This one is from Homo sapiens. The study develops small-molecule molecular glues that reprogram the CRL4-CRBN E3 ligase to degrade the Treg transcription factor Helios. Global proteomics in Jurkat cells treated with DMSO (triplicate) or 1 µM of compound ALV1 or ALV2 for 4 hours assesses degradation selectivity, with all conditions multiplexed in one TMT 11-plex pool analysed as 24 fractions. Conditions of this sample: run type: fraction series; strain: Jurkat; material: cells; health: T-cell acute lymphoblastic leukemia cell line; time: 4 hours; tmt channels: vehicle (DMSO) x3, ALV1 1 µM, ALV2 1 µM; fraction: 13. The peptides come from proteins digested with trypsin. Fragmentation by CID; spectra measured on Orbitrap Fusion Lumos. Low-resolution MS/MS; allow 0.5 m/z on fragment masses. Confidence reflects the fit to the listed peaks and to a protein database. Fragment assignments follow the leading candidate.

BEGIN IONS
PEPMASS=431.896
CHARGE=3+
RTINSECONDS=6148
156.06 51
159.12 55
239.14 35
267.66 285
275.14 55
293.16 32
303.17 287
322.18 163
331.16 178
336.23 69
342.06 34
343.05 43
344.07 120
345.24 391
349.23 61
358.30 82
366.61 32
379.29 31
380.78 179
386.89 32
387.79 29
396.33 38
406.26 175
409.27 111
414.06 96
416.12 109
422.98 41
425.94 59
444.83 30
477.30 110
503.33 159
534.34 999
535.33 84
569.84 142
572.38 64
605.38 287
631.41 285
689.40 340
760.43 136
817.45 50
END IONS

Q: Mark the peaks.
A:
y1 156.06
y2 293.16
y3 406.26
y4 477.30
y4++ 239.14
y5 534.34
y5++ 267.66
y6 605.38
y6++ 303.17
y7++ 396.33
b2 503.33
b3 689.40
b3++ 345.24
b4 760.43
b4++ 380.78
b5 817.45
b5++ 409.27
b6++ 444.83
b8++ 569.84
y2-H2O 275.14
precursor-H2O+++ 425.94
Imm-W 159.12
y5 M+1 535.33

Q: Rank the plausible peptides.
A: [+229.1629]-WSWAGALHH
Conf.: high, 99%

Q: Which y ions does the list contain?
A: y1, y2, y3, y4, y5, y6 and y7.

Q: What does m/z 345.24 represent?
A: The ion b3++ gives the peak at m/z 345.24; it corresponds to the first 3 residues (WSW), charge 2+.

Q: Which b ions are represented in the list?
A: b2, b3, b4, b5, b6 and b8.